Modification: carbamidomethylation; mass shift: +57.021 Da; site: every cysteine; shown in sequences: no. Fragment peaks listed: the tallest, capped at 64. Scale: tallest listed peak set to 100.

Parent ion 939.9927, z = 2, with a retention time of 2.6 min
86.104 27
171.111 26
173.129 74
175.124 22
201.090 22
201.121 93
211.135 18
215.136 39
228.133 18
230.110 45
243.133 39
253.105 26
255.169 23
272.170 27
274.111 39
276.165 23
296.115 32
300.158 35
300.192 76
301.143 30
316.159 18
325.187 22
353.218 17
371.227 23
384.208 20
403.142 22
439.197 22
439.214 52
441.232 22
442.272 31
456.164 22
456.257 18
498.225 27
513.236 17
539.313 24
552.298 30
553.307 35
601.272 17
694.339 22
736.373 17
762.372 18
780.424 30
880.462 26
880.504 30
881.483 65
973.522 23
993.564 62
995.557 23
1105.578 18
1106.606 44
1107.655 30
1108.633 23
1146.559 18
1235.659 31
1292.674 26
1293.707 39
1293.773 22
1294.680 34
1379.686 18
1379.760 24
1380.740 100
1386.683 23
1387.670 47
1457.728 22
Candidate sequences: {"SIVAESGELITQVLYEK": 0.99}
Modified residues: none
Molecular formula: C84H139N19O29
Error: -14.8 ppm
Intensity explained: 26%
Neutral mass: 1877.971 Da
Stretches of unproven order: S1-I2, S6-G7, E8-L9, T11-V13, Y15-K17
Labelled peaks:
439.214 y3
552.298 y4
880.462 y7
993.564 y8
1235.659 y10
1379.760 y12
201.121 b2
300.192 b3
371.227 b4
353.218 b4-H2O
173.129 a2
403.142 internal ESGE

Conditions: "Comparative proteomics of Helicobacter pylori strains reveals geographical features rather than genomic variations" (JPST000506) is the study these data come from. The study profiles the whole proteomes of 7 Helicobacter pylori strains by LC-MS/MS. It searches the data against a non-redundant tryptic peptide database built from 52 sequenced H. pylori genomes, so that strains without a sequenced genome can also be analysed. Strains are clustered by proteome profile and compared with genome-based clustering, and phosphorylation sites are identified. Sample details: organism: Helicobacter pylori. Digestion enzyme: trypsin.